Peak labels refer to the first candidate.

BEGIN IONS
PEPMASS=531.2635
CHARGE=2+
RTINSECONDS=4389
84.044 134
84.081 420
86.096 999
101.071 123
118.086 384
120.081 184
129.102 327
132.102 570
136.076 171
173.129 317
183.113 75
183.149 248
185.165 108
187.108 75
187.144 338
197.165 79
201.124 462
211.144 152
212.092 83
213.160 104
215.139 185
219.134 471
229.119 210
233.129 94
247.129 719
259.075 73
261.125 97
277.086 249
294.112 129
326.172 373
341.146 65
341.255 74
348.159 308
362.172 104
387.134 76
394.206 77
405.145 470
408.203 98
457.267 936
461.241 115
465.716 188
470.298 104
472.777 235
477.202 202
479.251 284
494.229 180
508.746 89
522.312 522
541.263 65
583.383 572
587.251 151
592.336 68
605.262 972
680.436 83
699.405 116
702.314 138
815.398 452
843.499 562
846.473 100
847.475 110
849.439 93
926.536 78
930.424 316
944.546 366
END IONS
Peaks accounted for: y1 +L 132.102, y2 +D 247.129, y4 +PL 457.267, b2 +SI 201.124, b3 +M(+15.99) 348.159, b4 +E 477.202, b5 +Q 605.262, b6 +P 702.314, b7 +L 815.398, b8 +D 930.424, y2-H2O 229.119, b2-H2O 183.113, b5-CH4SO 541.263, b5-H2O 587.251, a2 173.129, internal-PL-CO 183.149, internal-PL 211.144, internal-M(+15.99)E-H2O 259.075, internal-IM(+15.99) 261.125, internal-M(+15.99)E 277.086, internal-PLD 326.172, internal-M(+15.99)EQ-H2O 387.134, internal-M(+15.99)EQ 405.145, immonium E-H2O 84.044, immonium L/I 86.096, immonium Q 101.071
Candidates, best first: {"SIM(+15.99)EQPLDL": 0.99}
PTMs: oxidation on M3 | Calculated monoisotopic mass: 1060.5111 Da | Matched intensity: 54% | Precursor neutral mass: 1060.512 Da | Order not fixed by the main ion series: S1-I2
Probable second peptide in the scan: KLVELPYTV [z=2] - y1 118.086, y2 219.134, b3 341.255, b4 470.298, y4 479.251, b5 583.383, y5 592.336, b6 680.436, b7 843.499, b8 944.546

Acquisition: The biological material was derived from Homo sapiens. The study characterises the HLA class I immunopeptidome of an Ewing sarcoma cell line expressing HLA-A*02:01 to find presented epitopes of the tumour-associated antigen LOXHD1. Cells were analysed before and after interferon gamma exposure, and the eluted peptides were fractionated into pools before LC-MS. Experimental condition: run type: fraction series; strain: SK-N-MC expressing HLA-A*02:01; material: cells; health: Ewing sarcoma; treatment: interferon gamma; dose: 100 IU/mL; time: 24 h; extract: HLA class I peptides (bb7.2 immunoprecipitation); fraction: 4. Prep note: protease digestion skipped. Measured on Orbitrap Fusion (HCD).